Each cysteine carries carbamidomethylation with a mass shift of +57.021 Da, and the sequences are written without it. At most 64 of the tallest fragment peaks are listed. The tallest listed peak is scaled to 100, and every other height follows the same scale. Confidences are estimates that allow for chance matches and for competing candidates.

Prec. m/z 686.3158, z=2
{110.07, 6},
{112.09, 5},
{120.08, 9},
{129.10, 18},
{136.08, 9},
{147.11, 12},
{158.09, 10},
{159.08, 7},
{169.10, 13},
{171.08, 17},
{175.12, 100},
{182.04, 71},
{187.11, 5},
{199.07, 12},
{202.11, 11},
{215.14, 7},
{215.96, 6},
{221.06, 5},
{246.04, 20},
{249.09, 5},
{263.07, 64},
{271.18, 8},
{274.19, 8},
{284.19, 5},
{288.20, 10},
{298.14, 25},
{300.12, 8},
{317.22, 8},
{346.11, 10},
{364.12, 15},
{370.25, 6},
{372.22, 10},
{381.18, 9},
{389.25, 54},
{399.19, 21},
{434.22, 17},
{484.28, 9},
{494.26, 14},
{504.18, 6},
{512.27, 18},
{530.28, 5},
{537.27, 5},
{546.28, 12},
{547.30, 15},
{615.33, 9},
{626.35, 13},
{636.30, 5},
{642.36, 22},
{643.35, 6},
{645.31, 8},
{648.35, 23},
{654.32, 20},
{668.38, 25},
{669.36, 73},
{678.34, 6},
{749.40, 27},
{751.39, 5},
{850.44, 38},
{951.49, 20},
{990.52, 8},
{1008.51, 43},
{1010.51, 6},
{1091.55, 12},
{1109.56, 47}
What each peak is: 112.09 immonium R-NH3, 158.09 y1-NH3, 159.08 int(TG), 175.12 y1, 199.07 b2-CH4SO, 215.14 int(TL), 249.09 int(M[+15.9949]T), 263.07 b2, 274.19 y2, 300.12 b3-CH4SO, 346.11 b3-H2O, 364.12 b3, 434.22 y3, 504.18 b5-H2O, 546.28 y10-H2O²⁺, 547.30 y4, 648.35 y5, 749.40 y6, 850.44 y7, 951.49 y8, 1008.51 y9, 1091.55 y10-H2O, 1109.56 y10
What it could be:
  DM[+15.9949]TGTTTTLCVR [high, 99%]
Calculated monoisotopic mass: 1370.6170 Da
Bonds covered: 10 of 11
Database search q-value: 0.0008
Taxon: Ectocarpus siliculosus
Observed mass: 1370.617 Da
Order not fixed by the main ion series: D1-M2

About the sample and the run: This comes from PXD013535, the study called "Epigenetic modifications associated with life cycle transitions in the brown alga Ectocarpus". Derived from Ectocarpus siliculosus. Experimental condition: strain: Ec32; material: histones from isolated nuclei; extract: acid-extracted histones, SDS-PAGE gel band, protease digest. Proteins were cut into peptides with trypsin. MS/MS on Q Exactive HF-X, fragmentation by HCD.